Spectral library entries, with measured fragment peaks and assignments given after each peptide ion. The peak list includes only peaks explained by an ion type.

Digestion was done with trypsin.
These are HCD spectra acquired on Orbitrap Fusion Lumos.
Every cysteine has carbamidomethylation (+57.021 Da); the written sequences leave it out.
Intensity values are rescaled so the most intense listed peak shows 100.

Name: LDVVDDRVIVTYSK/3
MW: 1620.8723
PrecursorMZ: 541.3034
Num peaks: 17
129.102 8 y1-H2O+
136.076 22 imm Y
147.113 14 y1+
201.124 29 a2+
216.135 5 y2-H2O+
229.119 39 b2+
234.146 16 y2+
328.186 12 b3+
397.211 10 y3+
483.294 8 y8++
483.796 9 y8++ isotope
498.256 12 y4+
597.324 7 y5+
598.321 35 y10++
647.857 59 y11++
697.391 100 y12++
754.904 87 y13++
Assignment confidence: fairly high, 90%

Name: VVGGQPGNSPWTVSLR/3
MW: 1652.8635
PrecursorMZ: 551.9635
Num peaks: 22
159.091 16 imm W
171.150 87 a2+
175.120 17 y1+
199.145 46 b2+
269.126 14 int PGN
356.158 16 int PGNS
375.236 23 y3+
421.238 15 y7-NH3++
429.746 33 y7++
441.250 12 b5+
474.303 34 y4+
575.351 79 y5+
598.321 28 y11-H2O++
607.320 56 y11++
709.354 17 b8+
744.418 17 y6-NH3+
761.430 43 y6+
796.392 16 b9+
858.488 100 y7+
945.504 15 y8+
1059.561 14 y9+
1213.638 16 y11+
Assignment confidence: high, 99%

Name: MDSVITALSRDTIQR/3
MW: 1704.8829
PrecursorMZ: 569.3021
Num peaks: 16
175.119 5 y1+
187.108 4 int SV
219.079 11 a2+
247.075 23 b2+
316.097 10 b3-H2O+
334.106 11 b3+
415.166 7 b4-H2O+
494.781 9 y8++
517.306 5 y4+
530.300 7 y9++
580.824 49 y10++
637.367 95 y11++
686.901 24 y12++
730.417 100 y13++
787.932 73 y14++
788.432 90 y6+
Assignment confidence: high, 99%

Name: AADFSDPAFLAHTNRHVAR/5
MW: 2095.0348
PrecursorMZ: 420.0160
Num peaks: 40
110.071 12 imm H
115.087 16 a2+
120.081 64 imm F
141.103 25 int PA-CO
143.082 17 b2+
169.098 28 int PA
175.120 19 y1+
191.119 18 int AF-CO
217.097 8 int FS-H2O
219.112 11 int AF
233.166 20 int FL-CO
235.109 44 int FS
258.110 39 b3+
261.159 7 int FL
263.103 6 int DF
316.166 11 int PAF
330.850 12 y8+++
354.530 9 y9+++
392.222 14 y10+++
392.559 15 y10+++ isotope
427.242 30 y7++
441.246 17 y11+++
464.926 16 y12+++
465.259 18 y4-NH3+
474.202 7 b5-H2O+
482.282 8 y4+
487.262 11 y8-NH3++
495.773 34 y8++
497.279 25 y13+++
500.289 19 int PAFLA
522.779 6 y9-NH3++
531.291 100 y9++
587.834 60 y10++
607.235 10 b6+
661.368 70 y11++
688.380 5 y12-NH3++
696.887 67 y12++
745.416 12 y13++
745.913 13 y13++ isotope
836.452 8 y7-NH3+
Assignment confidence: high, 99%